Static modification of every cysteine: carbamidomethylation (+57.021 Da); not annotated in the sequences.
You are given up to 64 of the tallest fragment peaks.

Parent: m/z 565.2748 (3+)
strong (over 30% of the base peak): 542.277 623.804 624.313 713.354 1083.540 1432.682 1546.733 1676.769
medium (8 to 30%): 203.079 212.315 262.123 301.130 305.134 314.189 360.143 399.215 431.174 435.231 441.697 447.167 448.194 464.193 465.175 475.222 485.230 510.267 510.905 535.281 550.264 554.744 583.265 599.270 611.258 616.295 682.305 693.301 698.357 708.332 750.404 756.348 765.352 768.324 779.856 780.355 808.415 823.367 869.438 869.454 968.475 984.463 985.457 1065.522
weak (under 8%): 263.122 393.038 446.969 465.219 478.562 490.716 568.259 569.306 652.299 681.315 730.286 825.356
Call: FNWYVDGVEVH[+15.9949]NAK
Est. probability: 70%
Close rivals: something unlisted (confidence 30%)
Assigned peaks: 262.123 (b2) | 301.130 (NW internal) | 431.174 (b3-NH3) | 435.231 (y8++) | 448.194 (b3) | 464.193 (NWY internal) | 542.277 (y10++) | 583.265 (a4) | 611.258 (b4) | 623.804 (y11++) | 693.301 (b5-NH3) | 708.332 (y12-NH3++) | 713.354 (y6) | 765.352 (b13-H2O++) | 825.356 (b6) | 869.454 (y8) | 984.463 (y9) | 1065.522 (y10-H2O) | 1083.540 (y10) | 1432.682 (y12) | 1546.733 (y13)

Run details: Cleavage enzyme: trypsin. The instrument was Q Exactive.